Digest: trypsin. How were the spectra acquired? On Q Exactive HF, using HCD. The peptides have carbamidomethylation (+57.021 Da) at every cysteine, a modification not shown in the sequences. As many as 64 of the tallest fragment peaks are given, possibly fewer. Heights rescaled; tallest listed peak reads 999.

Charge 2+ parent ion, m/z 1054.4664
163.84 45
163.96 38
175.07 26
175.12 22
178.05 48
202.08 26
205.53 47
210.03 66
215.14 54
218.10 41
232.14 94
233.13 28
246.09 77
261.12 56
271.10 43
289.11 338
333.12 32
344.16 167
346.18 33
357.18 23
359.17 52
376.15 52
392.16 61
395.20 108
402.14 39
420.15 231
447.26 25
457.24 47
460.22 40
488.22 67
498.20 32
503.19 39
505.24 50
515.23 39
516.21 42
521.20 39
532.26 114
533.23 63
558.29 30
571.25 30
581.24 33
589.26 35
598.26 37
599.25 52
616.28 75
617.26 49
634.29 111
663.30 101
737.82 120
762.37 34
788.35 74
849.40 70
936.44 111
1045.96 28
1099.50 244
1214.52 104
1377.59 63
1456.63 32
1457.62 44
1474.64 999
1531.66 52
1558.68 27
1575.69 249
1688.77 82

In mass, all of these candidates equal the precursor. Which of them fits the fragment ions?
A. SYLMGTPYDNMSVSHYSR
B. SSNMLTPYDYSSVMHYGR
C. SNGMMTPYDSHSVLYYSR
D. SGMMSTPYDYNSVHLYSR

B - SSNMLTPYDYSSVMHYGR. How many b and y ions match? 2 for A, 21 for B, 2 for C and 1 for D.

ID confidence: 99%
Ions assigned:
175.12: y1+
232.14: y2+
395.20: y3+
532.26: y4+
663.30: y5+
762.37: y6+
849.40: y7+
936.44: y8+
1099.50: y9+
1214.52: y10+
1377.59: y11+
1474.64: y12+
737.82: y12++
1575.69: y13+
788.35: y13++
1688.77: y14+
175.07: b2+
289.11: b3+
420.15: b4+
533.23: b5+
634.29: b6+
599.25: y10-NH3++
1456.63: y12-H2O+
1457.62: y12-NH3+
271.10: b3-H2O+
402.14: b4-H2O+
515.23: b5-H2O+
516.21: b5-NH3+
616.28: b6-H2O+
617.26: b6-NH3+
261.12: a3+
392.16: a4+
505.24: a5+
202.08: internal SN
215.14: internal LT
218.10: internal NM-CO
246.09: internal NM
333.12: internal SNM
346.18: internal MLT
359.17: internal NML
376.15: internal PYD
460.22: internal NMLT